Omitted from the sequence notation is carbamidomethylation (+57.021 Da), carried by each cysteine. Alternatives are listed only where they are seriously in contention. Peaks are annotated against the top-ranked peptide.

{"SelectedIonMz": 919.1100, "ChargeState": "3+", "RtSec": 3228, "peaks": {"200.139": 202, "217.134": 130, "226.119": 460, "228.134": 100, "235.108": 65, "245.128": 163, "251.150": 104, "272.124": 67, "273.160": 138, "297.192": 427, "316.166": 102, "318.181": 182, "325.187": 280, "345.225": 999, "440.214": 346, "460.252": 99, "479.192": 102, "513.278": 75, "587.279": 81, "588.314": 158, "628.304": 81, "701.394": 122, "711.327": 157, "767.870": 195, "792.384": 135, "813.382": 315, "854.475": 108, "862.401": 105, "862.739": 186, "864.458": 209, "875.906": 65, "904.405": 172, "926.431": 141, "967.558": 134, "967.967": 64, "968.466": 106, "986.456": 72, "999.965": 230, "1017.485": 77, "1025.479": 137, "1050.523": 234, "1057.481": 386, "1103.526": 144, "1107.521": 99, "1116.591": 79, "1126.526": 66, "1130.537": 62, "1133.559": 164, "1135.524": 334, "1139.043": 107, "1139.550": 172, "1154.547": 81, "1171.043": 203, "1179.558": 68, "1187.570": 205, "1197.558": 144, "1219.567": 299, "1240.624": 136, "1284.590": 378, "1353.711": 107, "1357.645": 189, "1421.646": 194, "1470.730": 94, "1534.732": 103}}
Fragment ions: [(345.225, "y3+ +GLR"), (460.252, "y4+ +D"), (588.314, "y5+ +Q"), (701.394, "y6+ +I"), (864.458, "y7+ +Y"), (1050.523, "y9+ +GQ[Deamidated]"), (1197.558, "y10+ +M[Oxidation]"), (1284.590, "y11+ +S"), (1421.646, "y12+ +H"), (711.327, "y12++"), (1534.732, "y13+ +L"), (767.870, "y13++"), (875.906, "y15++ +TD"), (926.431, "y16++ +T"), (999.965, "y17++ +F"), (1057.481, "y18++ +D"), (1135.524, "y20++ +GV"), (1171.043, "y21++ +A"), (1219.567, "y22++ +P"), (813.382, "y22+++"), (862.401, "y23+++ +F"), (318.181, "b3+ +GIF"), (1133.559, "y10-CH4SO+"), (1357.645, "y12-CH4SO+"), (1470.730, "y13-CH4SO+"), (967.967, "y17-CH4SO++"), (1025.479, "y18-CH4SO++"), (1103.526, "y20-CH4SO++"), (1126.526, "y20-H2O++"), (1139.043, "y21-CH4SO++"), (1187.570, "y22-CH4SO++"), (217.134, "int(FP-CO)"), (226.119, "int(PAG)"), (228.134, "int(AGV)"), (245.128, "int(FP)"), (251.150, "int(LH)"), (272.124, "int(GVD)"), (316.166, "int(FPA)"), (325.187, "int(PAGV)"), (440.214, "int(PAGVD)"), (587.279, "int(PAGVDF)"), (862.739, "y23+++ isotope"), (968.466, "y17-CH4SO++ isotope"), (1139.550, "y21-CH4SO++ isotope")]
Possible peptides:
1. GIFPAGVDFTTDLHSM[Oxidation]GQ[Deamidated]YIQDGLR, 0.98
Elemental formula: C122H183N31O40S | Calculated mass: 2754.2959 Da | Precursor mass error: +4.4 ppm | Share of listed intensity explained: 78% | Bond coverage: 18 of 24 | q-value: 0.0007 | Residues whose order the peaks leave open: G1-I2, G6-V7, T11-D12, G17-Q18, G23-R25

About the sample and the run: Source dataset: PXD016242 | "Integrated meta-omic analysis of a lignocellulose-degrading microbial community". Sample conditions: organism: SEM1b microbial consortium (Ruminiclostridium thermocellum, Coprothermobacter proteolyticus, Methanothermobacter thermautotrophicus and others); material: cells from culture; medium: spruce cellulose medium; time: 23 h. Enzymatic digestion was performed using trypsin. Measured on Q Exactive (HCD).